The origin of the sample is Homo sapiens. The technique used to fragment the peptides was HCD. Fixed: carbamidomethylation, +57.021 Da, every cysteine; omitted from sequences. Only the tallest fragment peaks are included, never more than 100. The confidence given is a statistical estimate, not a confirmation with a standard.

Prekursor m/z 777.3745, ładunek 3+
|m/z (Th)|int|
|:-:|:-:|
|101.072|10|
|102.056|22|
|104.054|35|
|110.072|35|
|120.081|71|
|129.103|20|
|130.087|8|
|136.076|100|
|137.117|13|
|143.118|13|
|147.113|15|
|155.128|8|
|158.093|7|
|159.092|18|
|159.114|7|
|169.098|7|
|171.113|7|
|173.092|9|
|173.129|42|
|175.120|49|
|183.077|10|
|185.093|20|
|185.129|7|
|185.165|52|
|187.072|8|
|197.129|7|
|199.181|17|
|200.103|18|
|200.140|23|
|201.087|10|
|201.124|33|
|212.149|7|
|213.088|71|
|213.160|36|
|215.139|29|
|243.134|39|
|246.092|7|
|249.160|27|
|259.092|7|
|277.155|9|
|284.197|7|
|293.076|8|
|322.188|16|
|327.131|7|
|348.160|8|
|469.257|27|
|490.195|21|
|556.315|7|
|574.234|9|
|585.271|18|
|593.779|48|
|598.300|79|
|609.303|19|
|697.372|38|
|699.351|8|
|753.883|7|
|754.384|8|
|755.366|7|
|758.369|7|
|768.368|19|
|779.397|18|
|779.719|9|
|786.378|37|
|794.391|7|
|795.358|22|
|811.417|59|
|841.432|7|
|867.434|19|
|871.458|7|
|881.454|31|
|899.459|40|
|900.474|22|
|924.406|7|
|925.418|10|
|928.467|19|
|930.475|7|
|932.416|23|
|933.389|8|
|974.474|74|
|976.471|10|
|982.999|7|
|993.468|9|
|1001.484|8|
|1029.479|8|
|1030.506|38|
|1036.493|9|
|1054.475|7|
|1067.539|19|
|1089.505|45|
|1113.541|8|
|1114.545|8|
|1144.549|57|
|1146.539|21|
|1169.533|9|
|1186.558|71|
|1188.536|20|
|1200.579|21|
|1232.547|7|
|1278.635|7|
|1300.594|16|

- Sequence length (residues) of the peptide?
  Residues: 19.

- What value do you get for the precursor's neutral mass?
  The neutral mass is 2329.102 Da, from (m/z − 1.00728) × 3.

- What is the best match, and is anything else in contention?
  #1 IVAYHDSIMNPDYNVEFFR - 0.99

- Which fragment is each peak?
  136.076 imm(Y) | 598.300 y4 | 974.474 y7 | 1186.558 y9 | 120.081 imm(F) | 213.088 internal PD | 811.417 y6 | 1144.549 b10 | 185.165 a2 | 175.120 y1 | 593.779 y9++ | 1089.505 y8 | 173.129 internal SI-CO | 899.459 b8 | 1030.506 b9 | 697.372 y5 | 786.378 b7 | 213.160 b2 | 104.054 imm(M) | 110.072 imm(H) | 201.124 internal SI | 881.454 b8-H2O | 469.257 y3 | 102.056 imm(E) | 490.195 internal NPDY | 185.093 internal PD-CO | 768.368 b7-H2O | 585.271 y9-NH3++ | 322.188 y2 | 1300.594 y10 | 143.118 internal VA-CO | 1169.533 y9-NH3 | 699.351 b6 | 246.092 internal MN | 284.197 b3 | 171.113 internal VA | 794.391 y6-NH3 | 327.131 internal NPD | 158.093 y1-NH3

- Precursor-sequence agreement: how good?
  The error is +7.7 ppm relative to the theoretical m/z of 777.3685.